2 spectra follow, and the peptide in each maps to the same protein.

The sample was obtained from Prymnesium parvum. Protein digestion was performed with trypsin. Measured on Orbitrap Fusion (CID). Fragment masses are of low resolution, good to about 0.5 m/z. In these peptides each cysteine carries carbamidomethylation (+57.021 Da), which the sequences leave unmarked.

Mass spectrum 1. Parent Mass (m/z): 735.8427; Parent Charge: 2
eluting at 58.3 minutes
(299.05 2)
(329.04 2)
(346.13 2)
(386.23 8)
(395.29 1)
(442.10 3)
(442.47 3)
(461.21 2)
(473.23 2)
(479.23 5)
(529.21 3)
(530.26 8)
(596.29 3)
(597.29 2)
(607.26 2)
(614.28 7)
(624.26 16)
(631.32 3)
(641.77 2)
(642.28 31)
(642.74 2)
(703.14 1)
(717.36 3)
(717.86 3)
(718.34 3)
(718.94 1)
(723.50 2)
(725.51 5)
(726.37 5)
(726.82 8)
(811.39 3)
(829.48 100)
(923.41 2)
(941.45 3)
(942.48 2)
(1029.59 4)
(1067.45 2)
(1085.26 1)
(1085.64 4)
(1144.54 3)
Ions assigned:
a2: 299.05
y4: 386.23
b3: 442.10
y5: 473.23
b4: 529.21
y6: 530.26
b5-H2O: 624.26
y7: 631.32
b5: 642.28
precursor-H2O²⁺: 726.82
y9-H2O: 811.39
y9: 829.48
b8-H2O: 923.41
b8: 941.45
y11: 1029.59
b10-H2O: 1067.45
b10: 1085.64
y12: 1144.54
Possible peptides:
1) YYDSLPTTGSPGGR [0.99]

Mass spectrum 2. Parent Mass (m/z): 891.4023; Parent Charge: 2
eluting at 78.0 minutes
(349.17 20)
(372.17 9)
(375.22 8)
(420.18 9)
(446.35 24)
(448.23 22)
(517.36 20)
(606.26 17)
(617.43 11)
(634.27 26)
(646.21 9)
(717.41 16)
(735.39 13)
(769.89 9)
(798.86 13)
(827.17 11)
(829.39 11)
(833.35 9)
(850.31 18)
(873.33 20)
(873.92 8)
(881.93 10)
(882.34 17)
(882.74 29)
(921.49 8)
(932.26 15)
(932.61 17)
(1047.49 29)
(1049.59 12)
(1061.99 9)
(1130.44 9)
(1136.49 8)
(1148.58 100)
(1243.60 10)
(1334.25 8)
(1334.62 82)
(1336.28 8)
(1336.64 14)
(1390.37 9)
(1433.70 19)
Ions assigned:
b3: 349.17
y3: 375.22
a4: 420.18
y4: 446.35
b4: 448.23
y5: 517.36
a5: 606.26
b5-NH3: 617.43
b5: 634.27
b6-H2O: 717.41
b6: 735.39
y14²⁺: 798.86
b7-NH3: 833.35
b7: 850.31
precursor-H2O²⁺: 882.74
y9: 932.61
y10: 1047.49
y11-H2O: 1130.44
b10: 1136.49
y11: 1148.58
y12: 1334.62
b12: 1336.64
y13: 1433.70
Possible peptides:
1) GQYVWTDGNDEAALSR [0.99]

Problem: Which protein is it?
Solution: fumarate hydratase (AB1Y20_002565, A0AB34J9P3).

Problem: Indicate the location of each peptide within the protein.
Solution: GQYVWTDGNDEAALSR (140-155), YYDSLPTTGSPGGR (274-287).

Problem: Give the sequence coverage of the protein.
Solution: A total of 30 of 564 residues (5%).